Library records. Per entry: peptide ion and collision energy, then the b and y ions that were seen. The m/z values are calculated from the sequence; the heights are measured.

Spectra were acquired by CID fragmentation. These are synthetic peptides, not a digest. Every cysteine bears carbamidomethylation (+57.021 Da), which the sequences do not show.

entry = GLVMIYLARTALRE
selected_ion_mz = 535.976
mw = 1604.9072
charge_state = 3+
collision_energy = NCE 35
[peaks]
171.113=4% [b2]
244.645=2% [y4++]
270.181=11% [b3]
373.219=8% [y6++]
401.222=6% [b4]
408.738=9% [y7++]
417.246=12% [y3]
465.280=9% [y8++]
488.283=5% [y4]
509.299=45% [b9++]
514.306=21% [b5]
546.812=21% [y9++]
559.823=4% [b10++]
589.330=18% [y5]
595.342=9% [b11++]
603.354=39% [y10++]
651.884=1% [b12++]
668.874=91% [y11++]
677.369=5% [b6]
718.408=100% [y12++]
729.934=12% [b13++]
790.453=5% [b7]
861.490=8% [b8]

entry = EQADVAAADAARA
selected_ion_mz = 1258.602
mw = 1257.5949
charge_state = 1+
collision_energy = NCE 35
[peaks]
388.230=24% [y4]
503.257=2% [y5]
574.294=2% [y6]
614.278=1% [b6]
645.331=3% [y7]
685.315=2% [b7]
716.369=4% [y8]
756.352=1% [b8]
815.437=100% [y9]
930.464=5% [y10]
942.416=1% [b10]
1001.501=4% [y11]
1129.560=22% [y12]
1169.555=22% [b12]

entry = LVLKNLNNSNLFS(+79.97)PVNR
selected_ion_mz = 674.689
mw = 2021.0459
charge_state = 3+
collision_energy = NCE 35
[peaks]
213.160=8% [b2]
227.673=2% [b4++]
243.145=3% [y4++]
289.162=4% [y2]
326.244=5% [b3]
326.644=1% [y5++]
341.237=3% [b6++]
388.230=3% [y3]
398.258=2% [b7++]
400.179=14% [y6++]
454.339=4% [b4]
455.279=8% [b8++]
456.721=13% [y7++]
485.283=49% [y4]
498.795=10% [b9++]
513.742=11% [y8++]
555.817=19% [b10++]
557.258=15% [y9++]
568.382=6% [b5]
612.359=100% [b11++]
614.280=10% [y10++]
652.281=60% [y5]
681.466=6% [b6]
685.893=6% [b12++]
727.843=4% [y12++]
769.392=3% [b13++]
784.865=15% [y13++]
795.509=10% [b7]
799.350=75% [y6]
848.912=10% [y14++]
867.453=7% [b15++]
905.454=42% [y15++]
909.552=8% [b8]
912.434=17% [y7]
924.474=6% [b16++]
954.988=4% [y16++]
996.584=5% [b9]
1026.477=11% [y8]
1110.627=8% [b10]
1113.509=3% [y9]
1223.711=6% [b11]

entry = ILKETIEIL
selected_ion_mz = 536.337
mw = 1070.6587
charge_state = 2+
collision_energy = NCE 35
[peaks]
227.175=11% [b2]
242.660=4% [b4++]
245.186=28% [y2]
349.726=1% [b6++]
355.270=6% [b3]
374.229=8% [y3]
414.247=12% [b7++]
423.253=3% [y7++]
470.789=95% [b8++]
479.795=12% [y8++]
484.313=10% [b4]
487.313=10% [y4]
585.361=13% [b5]
588.360=1% [y5]
698.445=24% [b6]
717.403=5% [y6]
827.487=100% [b7]
845.498=38% [y7]
940.571=32% [b8]
958.582=5% [y8]

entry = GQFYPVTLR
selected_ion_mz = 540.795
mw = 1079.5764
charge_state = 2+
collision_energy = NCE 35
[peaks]
175.119=1% [y1]
186.087=26% [b2]
288.203=7% [y2]
333.156=30% [b3]
389.251=4% [y3]
448.255=7% [y7++]
488.319=1% [y4]
496.219=48% [b4]
512.285=5% [y8++]
585.372=86% [y5]
593.272=1% [b5]
692.340=3% [b6]
748.435=59% [y6]
793.388=2% [b7]
895.504=100% [y7]
906.472=3% [b8]

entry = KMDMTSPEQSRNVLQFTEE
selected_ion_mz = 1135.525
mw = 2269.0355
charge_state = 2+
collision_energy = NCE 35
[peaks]
375.170=8% [b3]
378.151=2% [y3]
506.210=5% [b4]
525.219=6% [y4]
607.258=6% [b5]
611.807=1% [y10++]
653.278=7% [y5]
675.836=9% [y11++]
694.290=13% [b6]
703.314=2% [b12++]
752.848=3% [b13++]
766.362=4% [y6]
788.884=2% [y13++]
791.343=4% [b7]
809.390=10% [b14++]
832.400=2% [y14++]
865.430=6% [y7]
873.419=42% [b15++]
882.924=6% [y15++]
920.385=15% [b8]
946.953=63% [b16++]
948.444=2% [y16++]
979.473=11% [y8]
997.477=52% [b17++]
1005.957=2% [y17++]
1048.444=15% [b9]
1061.998=100% [b18++]
1071.478=15% [y18++]
1222.606=20% [y10]
1291.577=9% [b11]
1350.665=16% [y11]
1405.620=9% [b12]
1479.707=4% [y12]
1504.688=31% [b13]
1576.760=71% [y13]
1617.772=52% [b14]
1663.792=33% [y14]
1745.831=13% [b15]
1764.840=17% [y15]
1892.899=2% [b16]
1895.880=27% [y16]
1993.947=2% [b17]

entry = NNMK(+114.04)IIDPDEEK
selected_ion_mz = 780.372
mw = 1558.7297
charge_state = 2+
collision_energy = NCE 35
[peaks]
229.093=1% [b2]
276.155=4% [y2]
360.134=10% [b3]
366.656=2% [y6++]
405.198=4% [y3]
414.723=4% [b6++]
423.198=2% [y7++]
472.237=3% [b7++]
520.225=5% [y4]
520.763=3% [b8++]
578.277=2% [b9++]
600.809=16% [y9++]
602.271=16% [b4]
617.278=100% [y5]
666.329=44% [y10++]
707.319=3% [b11++]
715.356=25% [b5]
723.351=33% [y11++]
732.305=62% [y6]
828.440=27% [b6]
845.389=38% [y7]
943.467=56% [b7]
958.473=40% [y8]
1040.519=4% [b8]
1155.546=5% [b9]
1200.611=16% [y9]
1284.589=5% [b10]
1331.651=7% [y10]
1413.631=4% [b11]